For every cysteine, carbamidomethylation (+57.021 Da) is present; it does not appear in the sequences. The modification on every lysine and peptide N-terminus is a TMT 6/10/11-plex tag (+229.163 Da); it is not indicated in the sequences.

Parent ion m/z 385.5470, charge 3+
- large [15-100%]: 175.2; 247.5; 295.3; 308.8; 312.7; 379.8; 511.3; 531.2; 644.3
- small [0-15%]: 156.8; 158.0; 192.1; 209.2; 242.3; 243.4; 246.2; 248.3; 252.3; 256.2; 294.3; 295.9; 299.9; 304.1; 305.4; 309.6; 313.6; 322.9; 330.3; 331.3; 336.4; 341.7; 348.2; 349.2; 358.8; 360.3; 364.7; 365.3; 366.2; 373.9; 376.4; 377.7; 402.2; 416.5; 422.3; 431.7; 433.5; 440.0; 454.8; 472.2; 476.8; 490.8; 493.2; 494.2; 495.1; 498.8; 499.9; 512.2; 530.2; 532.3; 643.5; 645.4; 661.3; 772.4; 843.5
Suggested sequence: WDIQAHR (very high, 99%)
Mods: only the fixed ones | Chemical formula: C49[13C]4H80N15[15N]O13 | Calculated monoisotopic mass: 1153.6195 Da | Explained intensity: 71% | Backbone bonds with an ion: 6 of 6 | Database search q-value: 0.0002 | Precursor neutral mass: 1153.619 Da | Stretches of unproven order: none
Matched peaks:
b_2: 531.2
y_5^2+: 312.7
y_4: 511.3
b_3: 644.3
y_1: 175.2
y_6^3+: 247.5
precursor-H2O^3+: 379.8
y_4-NH3: 494.2
b_2 13C: 532.3
b_3^2+: 322.9
y_4^2+: 256.2
y_3-NH3: 366.2
b_3 13C: 645.4
y_4 13C: 512.2
y_3^2+: 192.1
b_4: 772.4
b_6^2+: 490.8
y_2^2+: 156.8
y_4-NH3 13C: 495.1
y_1-NH3: 158.0
b_5: 843.5

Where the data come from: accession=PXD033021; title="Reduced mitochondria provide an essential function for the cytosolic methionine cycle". The sample analysed here came from Paratrimastix pyriformis. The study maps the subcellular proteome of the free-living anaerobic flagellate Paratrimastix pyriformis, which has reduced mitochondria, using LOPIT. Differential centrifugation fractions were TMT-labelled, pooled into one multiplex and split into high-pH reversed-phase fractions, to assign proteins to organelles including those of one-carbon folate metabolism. Experimental condition: material: cells; tmt channels: differential centrifugation subcellular fractions (LOPIT). The protease here was trypsin. Acquired on Orbitrap Fusion with CID. Fragments were measured at unit resolution, so match them within 0.5 m/z.